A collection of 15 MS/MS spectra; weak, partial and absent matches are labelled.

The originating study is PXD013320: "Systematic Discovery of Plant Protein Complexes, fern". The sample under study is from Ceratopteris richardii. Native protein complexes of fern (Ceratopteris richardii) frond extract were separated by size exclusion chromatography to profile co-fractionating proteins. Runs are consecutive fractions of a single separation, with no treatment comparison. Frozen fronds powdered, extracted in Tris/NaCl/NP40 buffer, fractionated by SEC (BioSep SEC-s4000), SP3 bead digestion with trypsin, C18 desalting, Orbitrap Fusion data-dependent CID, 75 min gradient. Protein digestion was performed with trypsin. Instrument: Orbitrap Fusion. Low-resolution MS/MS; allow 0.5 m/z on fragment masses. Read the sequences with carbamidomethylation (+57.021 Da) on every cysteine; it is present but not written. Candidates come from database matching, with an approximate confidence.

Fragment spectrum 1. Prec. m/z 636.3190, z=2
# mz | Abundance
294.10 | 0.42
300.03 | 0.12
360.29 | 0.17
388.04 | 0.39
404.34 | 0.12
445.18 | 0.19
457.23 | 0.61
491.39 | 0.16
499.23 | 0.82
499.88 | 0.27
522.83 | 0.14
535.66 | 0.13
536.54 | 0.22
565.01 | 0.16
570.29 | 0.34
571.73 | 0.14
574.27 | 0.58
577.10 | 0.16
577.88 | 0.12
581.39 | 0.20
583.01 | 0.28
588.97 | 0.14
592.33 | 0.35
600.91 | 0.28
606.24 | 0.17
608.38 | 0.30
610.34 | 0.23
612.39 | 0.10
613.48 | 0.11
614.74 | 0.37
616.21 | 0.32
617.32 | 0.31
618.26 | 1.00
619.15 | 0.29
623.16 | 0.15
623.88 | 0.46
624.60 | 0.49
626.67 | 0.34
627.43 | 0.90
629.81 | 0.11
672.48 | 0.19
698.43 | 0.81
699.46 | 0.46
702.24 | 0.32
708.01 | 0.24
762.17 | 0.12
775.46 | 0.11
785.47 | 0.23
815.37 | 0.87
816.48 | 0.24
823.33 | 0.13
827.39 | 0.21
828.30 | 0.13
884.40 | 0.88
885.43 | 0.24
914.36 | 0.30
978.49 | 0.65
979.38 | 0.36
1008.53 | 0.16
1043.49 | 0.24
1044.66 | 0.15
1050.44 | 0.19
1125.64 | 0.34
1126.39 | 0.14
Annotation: p-H2O++ = 627.43 | y7+ = 884.40 | b7+ = 815.37 | y8++ = 499.23 | y5+ = 698.43 | b8+ = 978.49 | y3+ = 457.23 | b5+ = 574.27 | y5+ iso1 = 699.46 | y2+ = 294.10 | b3+ = 388.04 | b8+ iso1 = 979.38 | b9+ = 1125.64 | y4+ = 570.29 | b6+ = 702.24 | b7+ iso1 = 816.48 | y7+ iso1 = 885.43 | y6+ = 827.39 | b4+ = 445.18 | y6+ iso1 = 828.30
Interpretation: (pyro)-QYLGEQLYFK
How sure: 99%
Precursor error: +0.0 ppm
Bonds covered: 8 of 9
Measured neutral mass: 1270.623 Da

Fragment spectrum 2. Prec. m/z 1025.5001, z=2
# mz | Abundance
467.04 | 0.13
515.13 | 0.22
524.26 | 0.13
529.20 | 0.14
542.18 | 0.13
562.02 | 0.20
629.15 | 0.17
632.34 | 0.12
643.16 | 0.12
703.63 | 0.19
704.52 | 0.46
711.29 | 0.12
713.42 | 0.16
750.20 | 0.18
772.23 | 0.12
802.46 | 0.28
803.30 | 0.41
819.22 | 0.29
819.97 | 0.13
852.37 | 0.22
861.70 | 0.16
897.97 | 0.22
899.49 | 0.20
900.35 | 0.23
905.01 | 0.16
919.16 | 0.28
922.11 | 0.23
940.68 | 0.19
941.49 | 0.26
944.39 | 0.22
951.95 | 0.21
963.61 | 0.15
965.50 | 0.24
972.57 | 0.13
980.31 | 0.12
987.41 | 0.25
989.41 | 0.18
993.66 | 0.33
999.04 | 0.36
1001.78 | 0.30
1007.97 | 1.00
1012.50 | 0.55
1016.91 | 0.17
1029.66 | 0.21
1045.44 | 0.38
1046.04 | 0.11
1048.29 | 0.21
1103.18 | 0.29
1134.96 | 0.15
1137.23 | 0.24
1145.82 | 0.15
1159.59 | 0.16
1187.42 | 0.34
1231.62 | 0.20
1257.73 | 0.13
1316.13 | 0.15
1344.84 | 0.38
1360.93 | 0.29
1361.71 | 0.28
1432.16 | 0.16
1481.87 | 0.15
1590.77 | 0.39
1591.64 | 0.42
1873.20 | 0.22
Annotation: y14+ iso1 = 1591.64 | y14+ = 1590.77 | y9+ = 1045.44 | b8+ = 819.22 | y12+ = 1360.93 | y7+ = 802.46 | b10-H2O+ = 987.41 | y4+ = 515.13 | y11+ = 1231.62 | y8-H2O+ = 899.49 | y6+ = 703.63 | y17++ = 940.68
Interpretation: AVSTTTEESVQDVSTDKPR
How sure: 90%
Precursor error: -0.3 ppm
Bonds covered: 8 of 18
Species: Ceratopteris richardii
Measured neutral mass: 2048.986 Da

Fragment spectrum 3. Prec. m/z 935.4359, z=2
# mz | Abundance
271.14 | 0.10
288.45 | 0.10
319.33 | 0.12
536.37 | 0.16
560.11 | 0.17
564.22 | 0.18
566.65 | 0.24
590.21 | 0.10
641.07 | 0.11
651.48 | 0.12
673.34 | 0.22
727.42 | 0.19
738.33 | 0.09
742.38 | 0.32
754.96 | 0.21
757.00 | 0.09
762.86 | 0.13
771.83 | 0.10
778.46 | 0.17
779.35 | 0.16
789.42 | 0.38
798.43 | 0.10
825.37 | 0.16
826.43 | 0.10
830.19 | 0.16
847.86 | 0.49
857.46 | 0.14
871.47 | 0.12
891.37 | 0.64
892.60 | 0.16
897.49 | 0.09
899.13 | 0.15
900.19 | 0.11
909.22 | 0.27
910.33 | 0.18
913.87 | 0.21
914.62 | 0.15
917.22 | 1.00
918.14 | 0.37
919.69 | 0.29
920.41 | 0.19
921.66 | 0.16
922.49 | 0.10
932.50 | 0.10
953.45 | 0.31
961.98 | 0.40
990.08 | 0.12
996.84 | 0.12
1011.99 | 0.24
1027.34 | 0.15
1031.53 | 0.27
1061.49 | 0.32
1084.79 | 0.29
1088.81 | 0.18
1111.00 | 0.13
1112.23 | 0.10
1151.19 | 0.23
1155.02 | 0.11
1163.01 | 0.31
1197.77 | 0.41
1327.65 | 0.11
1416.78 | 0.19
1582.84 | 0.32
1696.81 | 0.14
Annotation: y11+ = 1197.77 | b14+ = 1582.84 | b5+ = 673.34 | y7+ = 825.37 | y5+ = 651.48 | y2+ = 288.45 | y7+ iso1 = 826.43 | y13++ = 757.00 | y6+ = 738.33
Interpretation: (pyro)-QFVWEGEADSSSYIIR
How sure: 99%
Precursor error: -0.5 ppm
Bonds covered: 6 of 15
Measured neutral mass: 1868.857 Da

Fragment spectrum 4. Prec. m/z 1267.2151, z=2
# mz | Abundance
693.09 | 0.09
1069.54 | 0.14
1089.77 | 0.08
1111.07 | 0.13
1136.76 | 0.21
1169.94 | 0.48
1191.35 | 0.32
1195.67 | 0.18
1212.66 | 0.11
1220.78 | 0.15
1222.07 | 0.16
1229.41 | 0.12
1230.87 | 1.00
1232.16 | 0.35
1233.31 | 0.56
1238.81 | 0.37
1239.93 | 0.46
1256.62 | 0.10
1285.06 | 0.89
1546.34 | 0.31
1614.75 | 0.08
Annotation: no assignments
Interpretation: unknown
Measured neutral mass: 2532.416 Da

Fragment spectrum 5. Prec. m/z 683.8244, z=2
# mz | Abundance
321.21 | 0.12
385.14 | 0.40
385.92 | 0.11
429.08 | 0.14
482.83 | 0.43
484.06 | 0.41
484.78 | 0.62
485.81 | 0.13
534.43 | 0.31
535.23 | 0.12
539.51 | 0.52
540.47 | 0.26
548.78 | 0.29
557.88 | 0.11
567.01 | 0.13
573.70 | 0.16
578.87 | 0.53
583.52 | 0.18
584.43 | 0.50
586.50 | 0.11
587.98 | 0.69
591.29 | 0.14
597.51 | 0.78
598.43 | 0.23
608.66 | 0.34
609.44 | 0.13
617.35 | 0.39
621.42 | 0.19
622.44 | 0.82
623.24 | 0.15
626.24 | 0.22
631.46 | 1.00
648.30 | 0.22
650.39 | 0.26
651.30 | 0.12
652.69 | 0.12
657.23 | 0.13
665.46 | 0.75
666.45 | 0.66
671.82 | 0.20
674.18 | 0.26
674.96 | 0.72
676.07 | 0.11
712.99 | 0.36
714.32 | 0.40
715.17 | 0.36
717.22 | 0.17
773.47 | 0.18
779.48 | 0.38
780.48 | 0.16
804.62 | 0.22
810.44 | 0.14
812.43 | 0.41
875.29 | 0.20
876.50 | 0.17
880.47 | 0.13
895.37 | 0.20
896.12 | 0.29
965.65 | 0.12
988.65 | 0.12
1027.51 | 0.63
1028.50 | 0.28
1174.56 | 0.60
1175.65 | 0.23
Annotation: b10++ = 631.46 | p-H2O++ = 674.96 | y5+ or b9++ = 587.98 | b8+ = 1027.51 | b9+ = 1174.56 | b6+ = 779.48 | y9++ = 534.43 | b8+ iso1 = 1028.50 | b5+ = 650.39 | b9+ iso1 = 1175.65 | y6+ = 717.22 | b6+ iso1 = 780.48 | b7+ = 880.47 | b5+ iso1 = 651.30
Interpretation: WLHNVETFFSS
How sure: 90%
Precursor error: -0.8 ppm
Bonds covered: 7 of 10
Species: Ceratopteris richardii
Measured neutral mass: 1365.634 Da

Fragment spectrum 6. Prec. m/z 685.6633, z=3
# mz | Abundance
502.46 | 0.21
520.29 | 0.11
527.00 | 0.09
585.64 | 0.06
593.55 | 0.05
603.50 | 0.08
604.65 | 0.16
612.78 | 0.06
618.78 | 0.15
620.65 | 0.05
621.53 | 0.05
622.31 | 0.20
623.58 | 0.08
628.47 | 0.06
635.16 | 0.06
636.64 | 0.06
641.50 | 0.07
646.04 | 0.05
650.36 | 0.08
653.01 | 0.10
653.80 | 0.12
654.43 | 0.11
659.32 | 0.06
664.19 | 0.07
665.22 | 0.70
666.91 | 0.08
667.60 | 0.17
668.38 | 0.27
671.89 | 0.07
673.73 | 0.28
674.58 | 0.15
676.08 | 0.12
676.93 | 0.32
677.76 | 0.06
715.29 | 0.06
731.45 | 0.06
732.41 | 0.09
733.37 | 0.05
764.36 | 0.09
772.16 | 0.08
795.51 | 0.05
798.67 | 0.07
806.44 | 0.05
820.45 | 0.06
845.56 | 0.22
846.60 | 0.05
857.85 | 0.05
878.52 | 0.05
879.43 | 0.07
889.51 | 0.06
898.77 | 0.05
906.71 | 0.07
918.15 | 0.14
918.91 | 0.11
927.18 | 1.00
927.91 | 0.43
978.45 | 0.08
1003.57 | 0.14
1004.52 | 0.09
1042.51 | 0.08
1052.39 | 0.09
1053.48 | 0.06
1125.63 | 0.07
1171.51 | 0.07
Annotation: y15++ = 927.18 | y14++ = 845.56 | y4+ or y9++ = 502.46 | b11-H2O++ = 667.60 | b10++ = 618.78 | y15-H2O++ = 918.15 | y9+ = 1003.57 | y9+ iso1 = 1004.52 | b8+ = 1052.39 | b8++ = 527.00 | y5+ = 603.50 | b8+ iso1 = 1053.48
Interpretation: TTYFLHCEPSDTTLEIK
How sure: 98%
Precursor error: +0.7 ppm
Bonds covered: 5 of 16
Species: Ceratopteris richardii
Measured neutral mass: 2053.968 Da

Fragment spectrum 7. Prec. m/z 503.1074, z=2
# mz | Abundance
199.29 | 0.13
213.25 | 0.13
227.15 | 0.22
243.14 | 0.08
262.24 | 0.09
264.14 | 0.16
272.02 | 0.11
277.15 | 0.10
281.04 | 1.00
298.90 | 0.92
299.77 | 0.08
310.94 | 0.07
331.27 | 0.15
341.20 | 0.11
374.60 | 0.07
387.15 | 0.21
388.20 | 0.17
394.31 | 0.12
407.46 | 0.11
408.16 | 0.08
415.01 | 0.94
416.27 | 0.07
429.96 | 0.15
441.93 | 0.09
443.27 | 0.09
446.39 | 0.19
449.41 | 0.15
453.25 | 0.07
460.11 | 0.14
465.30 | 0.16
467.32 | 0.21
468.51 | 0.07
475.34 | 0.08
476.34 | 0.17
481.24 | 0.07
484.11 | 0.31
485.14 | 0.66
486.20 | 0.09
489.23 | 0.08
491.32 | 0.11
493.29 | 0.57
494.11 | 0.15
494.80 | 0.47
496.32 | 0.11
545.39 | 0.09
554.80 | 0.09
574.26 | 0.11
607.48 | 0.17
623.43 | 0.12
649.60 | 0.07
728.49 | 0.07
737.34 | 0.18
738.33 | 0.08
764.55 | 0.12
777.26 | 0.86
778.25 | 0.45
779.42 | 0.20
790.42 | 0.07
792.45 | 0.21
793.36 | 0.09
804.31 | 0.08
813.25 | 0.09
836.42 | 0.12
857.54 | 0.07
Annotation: no assignments
Interpretation: unknown
Measured neutral mass: 1004.200 Da

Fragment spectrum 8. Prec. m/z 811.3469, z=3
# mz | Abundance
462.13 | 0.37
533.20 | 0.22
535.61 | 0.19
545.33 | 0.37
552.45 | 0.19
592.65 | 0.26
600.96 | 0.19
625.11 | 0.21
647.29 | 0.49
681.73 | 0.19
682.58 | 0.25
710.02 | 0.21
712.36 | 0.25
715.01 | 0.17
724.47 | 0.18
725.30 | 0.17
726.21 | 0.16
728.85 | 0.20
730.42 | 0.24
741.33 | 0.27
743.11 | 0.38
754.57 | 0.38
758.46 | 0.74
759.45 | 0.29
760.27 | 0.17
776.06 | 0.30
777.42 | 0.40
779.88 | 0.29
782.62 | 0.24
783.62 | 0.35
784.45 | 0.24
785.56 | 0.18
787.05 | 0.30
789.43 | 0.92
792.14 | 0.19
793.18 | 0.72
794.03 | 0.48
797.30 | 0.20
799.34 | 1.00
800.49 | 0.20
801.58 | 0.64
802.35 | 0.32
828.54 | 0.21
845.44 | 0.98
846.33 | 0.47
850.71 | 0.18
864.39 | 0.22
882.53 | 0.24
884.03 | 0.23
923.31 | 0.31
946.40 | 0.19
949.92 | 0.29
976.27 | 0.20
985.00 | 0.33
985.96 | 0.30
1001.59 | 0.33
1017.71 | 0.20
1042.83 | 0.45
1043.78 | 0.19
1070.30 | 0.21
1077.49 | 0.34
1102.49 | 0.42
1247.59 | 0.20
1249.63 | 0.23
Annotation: no assignments
Interpretation: no confident match
Measured neutral mass: 2431.019 Da

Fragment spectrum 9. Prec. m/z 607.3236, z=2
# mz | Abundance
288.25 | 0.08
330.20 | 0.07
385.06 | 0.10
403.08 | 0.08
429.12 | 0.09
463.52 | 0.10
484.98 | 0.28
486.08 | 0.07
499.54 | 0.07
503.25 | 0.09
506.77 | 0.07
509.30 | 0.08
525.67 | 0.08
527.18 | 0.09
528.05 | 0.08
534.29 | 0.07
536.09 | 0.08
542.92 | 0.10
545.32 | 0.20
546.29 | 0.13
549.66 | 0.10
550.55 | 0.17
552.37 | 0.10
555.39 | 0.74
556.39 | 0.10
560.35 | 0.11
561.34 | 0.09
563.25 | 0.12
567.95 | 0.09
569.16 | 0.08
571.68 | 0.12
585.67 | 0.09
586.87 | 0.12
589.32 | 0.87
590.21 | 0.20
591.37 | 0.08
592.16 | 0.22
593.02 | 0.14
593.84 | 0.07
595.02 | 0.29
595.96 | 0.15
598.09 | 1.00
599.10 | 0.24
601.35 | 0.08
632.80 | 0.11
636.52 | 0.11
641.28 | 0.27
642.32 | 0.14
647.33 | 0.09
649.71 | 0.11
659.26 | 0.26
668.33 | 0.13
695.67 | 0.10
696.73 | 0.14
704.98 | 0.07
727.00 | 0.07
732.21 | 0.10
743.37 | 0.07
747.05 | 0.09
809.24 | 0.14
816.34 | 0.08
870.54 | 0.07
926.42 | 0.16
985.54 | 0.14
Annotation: p-H2O++ = 598.09 | y5+ = 555.39 | b6-H2O+ = 641.28 | b6+ = 659.26 | b9+ = 926.42 | y9+ = 985.54 | b6-H2O+ iso1 = 642.32 | y6+ = 668.33 | y5+ iso1 = 556.39 | y2+ = 288.25 | y8+ = 870.54
Interpretation: DLDDSIPAVLR
How sure: 85%
Precursor error: -2.0 ppm
Bonds covered: 5 of 10
Species: Ceratopteris richardii
Measured neutral mass: 1212.633 Da

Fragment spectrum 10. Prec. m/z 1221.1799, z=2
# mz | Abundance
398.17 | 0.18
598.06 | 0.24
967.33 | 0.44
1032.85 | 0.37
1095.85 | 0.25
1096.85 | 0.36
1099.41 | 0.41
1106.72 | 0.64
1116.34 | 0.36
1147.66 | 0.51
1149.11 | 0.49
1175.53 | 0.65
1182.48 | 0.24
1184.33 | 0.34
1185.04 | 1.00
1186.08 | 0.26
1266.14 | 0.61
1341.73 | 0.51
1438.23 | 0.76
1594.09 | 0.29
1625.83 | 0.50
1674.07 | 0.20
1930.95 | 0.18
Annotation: no assignments
Interpretation: unidentified
Measured neutral mass: 2440.345 Da

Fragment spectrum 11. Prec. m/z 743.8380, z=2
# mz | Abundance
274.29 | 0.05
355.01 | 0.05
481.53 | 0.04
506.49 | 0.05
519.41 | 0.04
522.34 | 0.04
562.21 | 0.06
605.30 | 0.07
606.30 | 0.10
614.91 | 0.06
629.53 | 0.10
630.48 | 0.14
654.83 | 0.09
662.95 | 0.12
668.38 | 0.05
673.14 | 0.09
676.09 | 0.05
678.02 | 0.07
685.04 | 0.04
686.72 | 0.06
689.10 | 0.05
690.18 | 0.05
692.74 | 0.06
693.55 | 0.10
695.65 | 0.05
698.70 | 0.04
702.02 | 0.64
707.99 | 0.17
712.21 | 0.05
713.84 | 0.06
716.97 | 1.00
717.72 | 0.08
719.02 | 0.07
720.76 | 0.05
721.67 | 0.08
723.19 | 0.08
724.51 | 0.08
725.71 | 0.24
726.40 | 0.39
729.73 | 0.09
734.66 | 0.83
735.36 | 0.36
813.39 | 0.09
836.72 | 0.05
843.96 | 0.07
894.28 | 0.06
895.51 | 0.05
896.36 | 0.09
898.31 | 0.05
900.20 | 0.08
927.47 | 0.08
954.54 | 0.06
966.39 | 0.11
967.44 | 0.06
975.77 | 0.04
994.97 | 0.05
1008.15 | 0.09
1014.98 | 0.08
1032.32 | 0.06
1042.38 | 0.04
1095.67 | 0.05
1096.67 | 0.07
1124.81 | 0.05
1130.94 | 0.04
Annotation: no assignments
Interpretation: none found
Measured neutral mass: 1485.661 Da

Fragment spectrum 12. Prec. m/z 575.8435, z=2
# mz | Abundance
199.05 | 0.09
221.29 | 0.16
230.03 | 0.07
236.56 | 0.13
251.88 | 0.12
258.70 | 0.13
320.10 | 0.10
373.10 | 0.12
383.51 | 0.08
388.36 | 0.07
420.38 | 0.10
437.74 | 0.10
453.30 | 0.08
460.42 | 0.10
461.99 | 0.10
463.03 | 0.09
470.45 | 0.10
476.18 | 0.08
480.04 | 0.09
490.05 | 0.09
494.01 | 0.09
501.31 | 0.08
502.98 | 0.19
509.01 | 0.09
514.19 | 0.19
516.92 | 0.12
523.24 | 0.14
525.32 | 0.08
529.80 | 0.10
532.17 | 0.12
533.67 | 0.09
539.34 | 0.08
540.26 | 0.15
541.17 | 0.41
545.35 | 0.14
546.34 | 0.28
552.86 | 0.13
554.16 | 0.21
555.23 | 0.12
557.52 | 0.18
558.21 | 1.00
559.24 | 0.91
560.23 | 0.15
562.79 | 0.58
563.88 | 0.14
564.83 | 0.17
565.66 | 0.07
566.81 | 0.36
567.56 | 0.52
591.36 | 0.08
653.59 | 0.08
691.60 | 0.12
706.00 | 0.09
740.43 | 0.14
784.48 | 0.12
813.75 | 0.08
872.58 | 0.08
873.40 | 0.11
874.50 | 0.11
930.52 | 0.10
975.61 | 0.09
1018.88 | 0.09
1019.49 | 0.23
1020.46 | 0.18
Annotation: no assignments
Interpretation: unknown
Measured neutral mass: 1149.672 Da

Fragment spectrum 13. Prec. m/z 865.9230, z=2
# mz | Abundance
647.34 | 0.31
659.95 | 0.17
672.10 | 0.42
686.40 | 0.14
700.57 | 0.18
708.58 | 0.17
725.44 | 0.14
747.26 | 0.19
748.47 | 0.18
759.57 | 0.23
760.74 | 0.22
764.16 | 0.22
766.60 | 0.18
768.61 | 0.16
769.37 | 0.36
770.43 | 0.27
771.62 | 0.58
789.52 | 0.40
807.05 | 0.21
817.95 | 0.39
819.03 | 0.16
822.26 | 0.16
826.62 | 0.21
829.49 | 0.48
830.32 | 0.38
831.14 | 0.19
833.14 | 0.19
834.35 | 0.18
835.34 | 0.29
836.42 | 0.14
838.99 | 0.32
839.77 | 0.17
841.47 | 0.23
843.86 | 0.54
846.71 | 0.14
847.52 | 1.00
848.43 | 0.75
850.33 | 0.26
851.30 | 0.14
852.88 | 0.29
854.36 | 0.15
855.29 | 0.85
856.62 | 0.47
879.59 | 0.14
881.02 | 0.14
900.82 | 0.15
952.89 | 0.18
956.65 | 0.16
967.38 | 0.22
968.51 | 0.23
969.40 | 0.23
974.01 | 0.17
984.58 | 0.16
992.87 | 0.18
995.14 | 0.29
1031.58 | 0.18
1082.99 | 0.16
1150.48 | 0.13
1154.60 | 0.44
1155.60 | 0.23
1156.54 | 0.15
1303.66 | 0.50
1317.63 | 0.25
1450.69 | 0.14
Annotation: y7+ = 855.29 | p-H2O++ = 856.62 | y9+ = 1154.60 | y10+ = 1317.63 | y9+ iso1 = 1155.60 | y8+ = 968.51
Interpretation: VLNSYWINQDSTYK
How sure: 65%
Measured neutral mass: 1729.831 Da

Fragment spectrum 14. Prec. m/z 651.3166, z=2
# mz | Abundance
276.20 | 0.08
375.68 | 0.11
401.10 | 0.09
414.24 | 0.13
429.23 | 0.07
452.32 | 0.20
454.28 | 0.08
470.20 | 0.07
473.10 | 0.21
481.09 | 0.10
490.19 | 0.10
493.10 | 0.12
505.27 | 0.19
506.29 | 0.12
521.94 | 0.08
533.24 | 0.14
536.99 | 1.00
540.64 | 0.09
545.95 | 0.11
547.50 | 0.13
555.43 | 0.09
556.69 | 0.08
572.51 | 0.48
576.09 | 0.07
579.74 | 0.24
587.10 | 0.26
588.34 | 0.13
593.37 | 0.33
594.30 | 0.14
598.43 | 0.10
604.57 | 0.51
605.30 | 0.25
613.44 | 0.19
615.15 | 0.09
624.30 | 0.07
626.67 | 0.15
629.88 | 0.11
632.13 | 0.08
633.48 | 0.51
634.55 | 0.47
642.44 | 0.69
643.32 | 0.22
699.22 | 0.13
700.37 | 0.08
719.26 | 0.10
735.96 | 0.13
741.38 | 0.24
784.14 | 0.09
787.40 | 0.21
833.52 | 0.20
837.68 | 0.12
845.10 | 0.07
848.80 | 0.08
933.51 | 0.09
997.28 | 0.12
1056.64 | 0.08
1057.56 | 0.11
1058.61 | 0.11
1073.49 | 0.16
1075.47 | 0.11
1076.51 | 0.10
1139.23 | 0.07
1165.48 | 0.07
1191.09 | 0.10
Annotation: no assignments
Interpretation: unknown
Measured neutral mass: 1300.619 Da

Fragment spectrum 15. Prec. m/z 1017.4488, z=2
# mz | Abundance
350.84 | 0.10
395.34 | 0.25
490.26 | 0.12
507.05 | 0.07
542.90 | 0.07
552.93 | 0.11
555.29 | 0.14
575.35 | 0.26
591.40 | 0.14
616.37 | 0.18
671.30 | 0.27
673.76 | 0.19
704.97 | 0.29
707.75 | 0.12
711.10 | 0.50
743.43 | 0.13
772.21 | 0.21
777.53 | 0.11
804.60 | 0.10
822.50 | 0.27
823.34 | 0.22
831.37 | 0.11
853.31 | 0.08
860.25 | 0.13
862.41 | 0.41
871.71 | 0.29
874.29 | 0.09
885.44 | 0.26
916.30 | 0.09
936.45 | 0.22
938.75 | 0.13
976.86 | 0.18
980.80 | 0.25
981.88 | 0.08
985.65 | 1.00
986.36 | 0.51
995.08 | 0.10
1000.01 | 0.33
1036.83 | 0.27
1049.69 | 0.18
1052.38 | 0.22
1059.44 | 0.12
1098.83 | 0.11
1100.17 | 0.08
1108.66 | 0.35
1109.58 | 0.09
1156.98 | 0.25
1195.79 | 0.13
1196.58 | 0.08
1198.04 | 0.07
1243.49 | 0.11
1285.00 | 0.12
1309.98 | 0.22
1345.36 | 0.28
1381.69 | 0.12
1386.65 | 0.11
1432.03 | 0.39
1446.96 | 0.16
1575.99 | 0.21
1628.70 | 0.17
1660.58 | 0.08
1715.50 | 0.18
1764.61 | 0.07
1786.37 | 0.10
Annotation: y6+ = 671.30 | b7-H2O+ = 822.50 | y7+ = 772.21 | b15+ or y16+ = 1715.50 | y15+ = 1628.70
Interpretation: (ac)-M(ox)ESFTSVSAYTTQSHSGR
How sure: 55%
Measured neutral mass: 2032.883 Da